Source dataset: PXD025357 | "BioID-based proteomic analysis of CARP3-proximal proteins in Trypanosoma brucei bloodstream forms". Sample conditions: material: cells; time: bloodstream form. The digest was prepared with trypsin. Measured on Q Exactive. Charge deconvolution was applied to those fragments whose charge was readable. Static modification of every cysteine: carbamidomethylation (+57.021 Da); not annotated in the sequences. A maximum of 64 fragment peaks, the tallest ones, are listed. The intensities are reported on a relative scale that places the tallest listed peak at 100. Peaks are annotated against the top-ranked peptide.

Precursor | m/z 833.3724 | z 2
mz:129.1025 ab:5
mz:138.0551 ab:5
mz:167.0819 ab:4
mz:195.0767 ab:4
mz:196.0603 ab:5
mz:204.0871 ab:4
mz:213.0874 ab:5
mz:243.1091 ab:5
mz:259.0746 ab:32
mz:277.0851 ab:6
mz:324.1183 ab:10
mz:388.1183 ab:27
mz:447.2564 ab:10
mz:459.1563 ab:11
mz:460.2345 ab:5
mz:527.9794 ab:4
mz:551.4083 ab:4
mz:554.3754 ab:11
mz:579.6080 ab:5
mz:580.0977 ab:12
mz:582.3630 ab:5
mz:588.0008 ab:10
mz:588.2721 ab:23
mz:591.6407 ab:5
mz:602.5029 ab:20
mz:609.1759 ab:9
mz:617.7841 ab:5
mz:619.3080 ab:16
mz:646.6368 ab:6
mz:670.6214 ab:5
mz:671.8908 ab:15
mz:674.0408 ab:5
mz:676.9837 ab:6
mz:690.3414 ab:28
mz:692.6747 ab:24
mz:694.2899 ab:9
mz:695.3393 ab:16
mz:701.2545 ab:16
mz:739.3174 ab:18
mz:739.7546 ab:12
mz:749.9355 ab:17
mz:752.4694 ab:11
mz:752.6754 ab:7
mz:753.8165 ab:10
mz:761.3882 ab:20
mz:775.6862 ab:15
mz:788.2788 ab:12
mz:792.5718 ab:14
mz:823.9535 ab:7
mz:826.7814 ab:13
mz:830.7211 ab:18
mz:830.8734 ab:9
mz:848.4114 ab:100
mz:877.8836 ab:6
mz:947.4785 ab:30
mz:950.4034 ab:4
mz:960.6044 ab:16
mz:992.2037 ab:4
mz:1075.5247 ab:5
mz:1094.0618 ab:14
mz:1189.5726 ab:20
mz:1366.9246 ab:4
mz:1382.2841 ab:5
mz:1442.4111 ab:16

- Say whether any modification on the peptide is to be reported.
  Yes - oxidation on M2.

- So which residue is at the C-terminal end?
  K, that is, lysine.

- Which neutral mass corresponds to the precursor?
  It comes to 1664.730 Da, via (m/z − 1.00728) × 2.

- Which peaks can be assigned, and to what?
  - 447.2564: y4
- 619.3080: y6 +GD
- 690.3414: y7 +A
- 761.3882: y8 +A
- 848.4114: y9 +S
- 947.4785: y10 +V
- 1075.5247: y11 +Q
- 1189.5726: y12 +N
- 695.3393: y14 2+ +EA
- 277.0851: b2 +EM[Oxidation]
- 129.1025: y1-H2O
- 213.0874: b2-CH4SO
- 259.0746: b2-H2O
- 388.1183: b3-H2O
- 459.1563: b4-H2O
- 701.2545: b6-H2O
- 243.1091: int. NQ

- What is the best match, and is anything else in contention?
  EM[Oxidation]EANQVSAAGDQTAK (high)

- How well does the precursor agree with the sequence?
  The computed m/z is 833.3729; the error is therefore -0.6 ppm.

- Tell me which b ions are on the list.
  b2.

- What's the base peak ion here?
  m/z 848.4114 corresponds to y9, i.e. the last 9 residues (SAAGDQTAK), charge 1+.

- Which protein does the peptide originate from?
  Eukaryotic translation initiation factor 4E, putative (Tb11.18.0004, Q386T3), residues 9 to 24.